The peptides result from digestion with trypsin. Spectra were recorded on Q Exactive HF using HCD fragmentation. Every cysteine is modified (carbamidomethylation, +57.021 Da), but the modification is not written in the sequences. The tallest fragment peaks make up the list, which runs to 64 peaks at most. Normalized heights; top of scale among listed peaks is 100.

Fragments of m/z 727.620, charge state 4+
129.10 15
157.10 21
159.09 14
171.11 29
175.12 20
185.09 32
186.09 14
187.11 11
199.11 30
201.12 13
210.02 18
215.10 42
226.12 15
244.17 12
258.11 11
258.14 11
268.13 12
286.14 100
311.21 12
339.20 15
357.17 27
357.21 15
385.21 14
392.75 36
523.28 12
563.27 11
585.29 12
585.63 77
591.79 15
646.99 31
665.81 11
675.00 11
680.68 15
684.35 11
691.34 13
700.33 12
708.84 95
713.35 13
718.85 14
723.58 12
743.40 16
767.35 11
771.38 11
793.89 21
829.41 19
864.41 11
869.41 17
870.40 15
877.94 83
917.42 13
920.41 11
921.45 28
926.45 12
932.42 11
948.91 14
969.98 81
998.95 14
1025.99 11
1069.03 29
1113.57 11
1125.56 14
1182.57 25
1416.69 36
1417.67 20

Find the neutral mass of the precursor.
Using (m/z − 1.00728) × 4, the mass is 2906.451 Da.

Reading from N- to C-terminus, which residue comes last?
Arginine, R.

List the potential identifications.
VDAVADLSPTPSPAGIPHGPQAAGNHFQR - very high

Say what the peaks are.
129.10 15 none
157.10 21 int SP-CO
159.09 14 none
171.11 29 int AV
175.12 20 y1+
185.09 32 int SP
186.09 14 none
187.11 11 a2+
199.11 30 int PT
201.12 13 int LS
210.02 18 none
215.10 42 b2+
226.12 15 int PQ
244.17 12 none
258.11 11 none
258.14 11 a3+
268.13 12 b3-H2O+
286.14 100 b3+
311.21 12 none
339.20 15 int PAGI
357.17 27 none
357.21 15 a4+
385.21 14 b4+
392.75 36 none
523.28 12 int PSPAGI
563.27 11 y10++
585.29 12 none
585.63 77 y17+++
591.79 15 y11++
646.99 31 y19+++
665.81 11 none
675.00 11 none
680.68 15 y20+++
684.35 11 b7+
691.34 13 none
700.33 12 y13-NH3++
708.84 95 y13++
713.35 13 none
718.85 14 none
723.58 12 none
743.40 16 none
767.35 11 none
771.38 11 b8+
793.89 21 y15++
829.41 19 y7+
864.41 11 none
869.41 17 none
870.40 15 none
877.94 83 y17++
917.42 13 none
920.41 11 none
921.45 28 y18++
926.45 12 none
932.42 11 none
948.91 14 none
969.98 81 y19++
998.95 14 none
1025.99 11 none
1069.03 29 y21++
1113.57 11 none
1125.56 14 y10+
1182.57 25 y11+
1416.69 36 y13+
1417.67 20 none

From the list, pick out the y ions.
y1, y7, y10, y11, y13, y15, y17, y18, y19, y20 and y21.

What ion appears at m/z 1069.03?
The peak at m/z 1069.03 is y21++: the last 21 residues (PTPSPAGIPHGPQAAGNHFQR), charge 2+.